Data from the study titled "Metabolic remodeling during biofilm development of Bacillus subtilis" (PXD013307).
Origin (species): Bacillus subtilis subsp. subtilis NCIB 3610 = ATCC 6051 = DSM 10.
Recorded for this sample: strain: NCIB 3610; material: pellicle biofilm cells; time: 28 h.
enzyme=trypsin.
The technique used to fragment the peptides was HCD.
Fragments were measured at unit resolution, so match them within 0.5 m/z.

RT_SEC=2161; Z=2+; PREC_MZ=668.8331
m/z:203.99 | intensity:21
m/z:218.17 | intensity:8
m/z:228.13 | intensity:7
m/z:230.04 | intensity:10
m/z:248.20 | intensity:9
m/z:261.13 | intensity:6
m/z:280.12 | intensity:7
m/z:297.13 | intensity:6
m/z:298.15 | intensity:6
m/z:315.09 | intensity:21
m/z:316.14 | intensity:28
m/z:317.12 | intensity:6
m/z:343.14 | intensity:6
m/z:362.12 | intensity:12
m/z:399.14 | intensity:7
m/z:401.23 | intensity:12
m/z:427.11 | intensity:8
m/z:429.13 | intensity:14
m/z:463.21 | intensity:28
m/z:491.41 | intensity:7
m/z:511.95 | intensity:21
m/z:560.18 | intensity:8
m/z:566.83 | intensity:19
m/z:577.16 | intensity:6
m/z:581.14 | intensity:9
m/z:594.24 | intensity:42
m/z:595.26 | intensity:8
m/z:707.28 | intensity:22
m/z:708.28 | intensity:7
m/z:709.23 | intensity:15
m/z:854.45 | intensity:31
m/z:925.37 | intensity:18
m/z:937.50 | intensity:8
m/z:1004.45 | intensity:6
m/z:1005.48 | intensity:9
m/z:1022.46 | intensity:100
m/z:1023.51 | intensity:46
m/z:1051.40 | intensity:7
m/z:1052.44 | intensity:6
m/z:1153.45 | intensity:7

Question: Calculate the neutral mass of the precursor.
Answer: By the relation M = (m/z − 1.00728) × 2, M is 1335.652 Da.

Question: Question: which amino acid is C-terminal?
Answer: Lysine, i.e. K.

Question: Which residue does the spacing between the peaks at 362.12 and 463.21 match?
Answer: Delta = 101.09; match: threonine (T) (residue mass 101.05).

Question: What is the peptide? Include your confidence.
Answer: DAQPAFIMTNTK - confident

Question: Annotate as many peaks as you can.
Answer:
mz,ion
230.04,y2-H2O
248.20,y2
297.13,b3-H2O
315.09,b3
362.12,y3
463.21,y4
511.95,y9 2+
566.83,y10-H2O 2+
577.16,y5-NH3
594.24,y5
595.26,y5 M+1
707.28,y6
708.28,y6 M+1
854.45,y7
925.37,y8
1004.45,y9-H2O
1005.48,y9-NH3
1022.46,y9
1023.51,y9 M+1